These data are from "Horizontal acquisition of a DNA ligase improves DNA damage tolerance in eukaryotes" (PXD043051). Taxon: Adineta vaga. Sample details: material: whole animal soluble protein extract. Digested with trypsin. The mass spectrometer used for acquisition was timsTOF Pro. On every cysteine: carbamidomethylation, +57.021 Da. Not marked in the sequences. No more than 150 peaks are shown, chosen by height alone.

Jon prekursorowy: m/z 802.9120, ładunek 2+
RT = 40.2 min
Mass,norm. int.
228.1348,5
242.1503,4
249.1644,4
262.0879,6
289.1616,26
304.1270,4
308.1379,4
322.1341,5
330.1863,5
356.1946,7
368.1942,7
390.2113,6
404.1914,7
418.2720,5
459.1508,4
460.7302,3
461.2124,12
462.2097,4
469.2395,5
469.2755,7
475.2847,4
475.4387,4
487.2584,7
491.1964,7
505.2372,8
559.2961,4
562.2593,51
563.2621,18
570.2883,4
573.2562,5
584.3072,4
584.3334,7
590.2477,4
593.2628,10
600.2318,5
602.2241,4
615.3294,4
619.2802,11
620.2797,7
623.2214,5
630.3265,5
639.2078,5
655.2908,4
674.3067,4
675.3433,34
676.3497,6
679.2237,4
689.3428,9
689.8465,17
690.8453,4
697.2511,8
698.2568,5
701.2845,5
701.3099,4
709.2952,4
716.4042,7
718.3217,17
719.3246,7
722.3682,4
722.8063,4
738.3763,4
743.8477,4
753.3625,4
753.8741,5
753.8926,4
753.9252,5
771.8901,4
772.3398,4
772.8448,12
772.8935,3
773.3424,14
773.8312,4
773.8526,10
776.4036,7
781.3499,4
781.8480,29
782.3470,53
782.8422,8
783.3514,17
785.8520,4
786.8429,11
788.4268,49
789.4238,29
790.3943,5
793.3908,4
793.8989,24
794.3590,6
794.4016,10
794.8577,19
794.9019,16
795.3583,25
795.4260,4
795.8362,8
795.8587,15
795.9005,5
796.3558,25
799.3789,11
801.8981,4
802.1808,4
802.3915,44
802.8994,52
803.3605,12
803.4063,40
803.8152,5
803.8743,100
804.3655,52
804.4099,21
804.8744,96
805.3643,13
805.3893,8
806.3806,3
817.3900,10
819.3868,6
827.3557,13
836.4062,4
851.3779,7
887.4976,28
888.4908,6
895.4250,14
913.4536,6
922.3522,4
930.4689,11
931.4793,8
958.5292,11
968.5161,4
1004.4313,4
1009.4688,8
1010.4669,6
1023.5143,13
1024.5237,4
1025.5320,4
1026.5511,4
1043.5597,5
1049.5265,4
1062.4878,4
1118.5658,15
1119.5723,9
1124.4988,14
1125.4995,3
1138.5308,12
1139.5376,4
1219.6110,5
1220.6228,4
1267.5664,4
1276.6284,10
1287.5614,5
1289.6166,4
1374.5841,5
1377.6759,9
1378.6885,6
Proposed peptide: VQTGTCAVLITGN[+0.9840]NR
Assignment confidence: highly likely, 95%
Not ruled out: nothing close
Modifications: deamidation on N13 | Formula: C65H113N21O24S | Intensity explained: 30% | Cleavages seen: 13 of 14
Explained peaks:
* 228.1348 = b2
* 289.1616 = y2
* 368.1942 = b4-H2O
* 404.1914 = y3
* 461.2124 = y4
* 469.2395 = b5-H2O
* 487.2584 = b5
* 562.2593 = y5
* 563.2621 = y5 iso1
* 675.3433 = y6
* 676.3497 = y6 iso1
* 689.3428 = y13++
* 701.2845 = b7-NH3
* 718.3217 = b7
* 719.3246 = b7 iso1
* 753.3625 = y14++
* 788.4268 = y7
* 789.4238 = y7 iso1
* 793.8989 = prec-H2O++
* 794.4016 = prec-H2O++ iso1
* 794.9019 = prec-H2O++ iso2
* 799.3789 = b8-H2O
* 817.3900 = b8
* 887.4976 = y8
* 913.4536 = b9-NH3
* 930.4689 = b9
* 931.4793 = b9 iso1
* 958.5292 = y9
* 1043.5597 = b10
* 1118.5658 = y10
* 1119.5723 = y10 iso1
* 1219.6110 = y11
* 1220.6228 = y11 iso1
* 1276.6284 = y12
* 1377.6759 = y13
* 1378.6885 = y13 iso1